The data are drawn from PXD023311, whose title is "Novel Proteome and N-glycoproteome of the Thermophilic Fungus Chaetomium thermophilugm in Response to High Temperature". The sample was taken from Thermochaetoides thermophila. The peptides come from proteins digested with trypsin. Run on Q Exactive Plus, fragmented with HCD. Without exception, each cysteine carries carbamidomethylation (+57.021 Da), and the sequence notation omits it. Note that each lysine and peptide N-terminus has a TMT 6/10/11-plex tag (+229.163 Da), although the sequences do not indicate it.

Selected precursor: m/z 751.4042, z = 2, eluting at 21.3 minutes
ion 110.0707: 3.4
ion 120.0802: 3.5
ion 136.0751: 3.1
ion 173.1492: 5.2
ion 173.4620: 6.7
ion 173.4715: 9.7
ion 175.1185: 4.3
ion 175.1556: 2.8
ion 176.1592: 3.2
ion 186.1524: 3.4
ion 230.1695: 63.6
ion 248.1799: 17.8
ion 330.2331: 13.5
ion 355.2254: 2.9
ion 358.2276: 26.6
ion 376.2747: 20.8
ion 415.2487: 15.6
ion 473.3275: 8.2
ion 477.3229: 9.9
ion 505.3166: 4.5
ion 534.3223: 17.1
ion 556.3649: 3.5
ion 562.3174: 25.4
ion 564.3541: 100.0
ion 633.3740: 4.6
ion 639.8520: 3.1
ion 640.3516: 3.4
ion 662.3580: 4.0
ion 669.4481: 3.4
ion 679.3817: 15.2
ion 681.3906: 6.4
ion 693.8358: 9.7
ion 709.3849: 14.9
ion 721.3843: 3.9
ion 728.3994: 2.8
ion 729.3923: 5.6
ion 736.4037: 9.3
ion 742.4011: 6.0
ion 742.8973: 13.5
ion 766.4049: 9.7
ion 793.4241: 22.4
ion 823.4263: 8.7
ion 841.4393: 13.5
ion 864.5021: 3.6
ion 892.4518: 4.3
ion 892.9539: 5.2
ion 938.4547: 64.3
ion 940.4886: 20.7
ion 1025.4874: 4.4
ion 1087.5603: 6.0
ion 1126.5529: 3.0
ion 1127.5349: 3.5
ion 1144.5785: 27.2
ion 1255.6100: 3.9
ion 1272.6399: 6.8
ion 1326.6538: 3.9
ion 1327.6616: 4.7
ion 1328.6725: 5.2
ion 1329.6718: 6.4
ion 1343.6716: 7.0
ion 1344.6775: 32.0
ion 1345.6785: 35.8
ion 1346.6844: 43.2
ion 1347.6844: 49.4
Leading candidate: QGFFGGN[+0.9840]STK
How sure: firm
Next best: none in contention
Modifications: deamidation on N7
Chemical formula: C62[13C]8H106N14[15N]2O20
Theoretical neutral mass: 1500.7978 Da
Precursor error: -2.7 ppm
Protein match: fumarate reductase (NADH) (CTHT_0054940, G0SBV6)
Residues: 35-44
Organism: Chaetomium thermophilum
Measured neutral mass: 1500.794 Da
Ions assigned:
m/z 564.3541: y3
m/z 938.4547: b7
m/z 230.1695: whole tag
m/z 1144.5785: y9
m/z 358.2276: b1
m/z 562.3174: b3
m/z 793.4241: y6
m/z 376.2747: y1
m/z 940.4886: y7
m/z 534.3223: a3
m/z 415.2487: b2
m/z 679.3817: y4
m/z 709.3849: b4
m/z 330.2331: a1
m/z 742.8973: p-NH3^2
m/z 477.3229: y2
m/z 766.4049: b5
m/z 736.4037: y5
m/z 823.4263: b6
m/z 681.3906: a4
m/z 1087.5603: y8
m/z 742.4011: p-H2O^2
m/z 1025.4874: b8
m/z 662.3580: y4-NH3
m/z 120.0802: imm. F